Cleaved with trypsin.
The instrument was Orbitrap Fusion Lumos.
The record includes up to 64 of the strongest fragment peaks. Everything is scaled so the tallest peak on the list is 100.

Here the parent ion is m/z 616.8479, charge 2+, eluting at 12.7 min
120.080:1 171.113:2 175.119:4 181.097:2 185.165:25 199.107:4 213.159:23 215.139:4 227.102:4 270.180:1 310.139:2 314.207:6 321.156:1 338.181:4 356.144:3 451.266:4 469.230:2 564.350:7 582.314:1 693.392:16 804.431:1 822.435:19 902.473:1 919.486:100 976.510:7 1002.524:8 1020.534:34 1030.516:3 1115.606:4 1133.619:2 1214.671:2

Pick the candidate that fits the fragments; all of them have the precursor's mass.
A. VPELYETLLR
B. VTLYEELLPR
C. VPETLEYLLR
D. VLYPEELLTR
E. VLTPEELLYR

Pick E, VLTPEELLYR. Counting the matched b and y ions gives 2 for A, 4 for B, 4 for C, 4 for D and 11 for E.

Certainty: confident, 99%
Ion assignments: 175.119 -> y1; 338.181 -> y2; 451.266 -> y3; 564.350 -> y4; 693.392 -> y5; 822.435 -> y6; 919.486 -> y7; 1020.534 -> y8; 1133.619 -> y9; 213.159 -> b2; 314.207 -> b3; 321.156 -> y2-NH3; 804.431 -> y6-H2O; 1002.524 -> y8-H2O; 1115.606 -> y9-H2O; 185.165 -> a2; 171.113 -> TP-CO internal; 181.097 -> TP-H2O internal; 199.107 -> TP internal; 215.139 -> LT internal; 227.102 -> PE internal; 356.144 -> PEE internal; 469.230 -> PEEL internal; 582.314 -> PEELL internal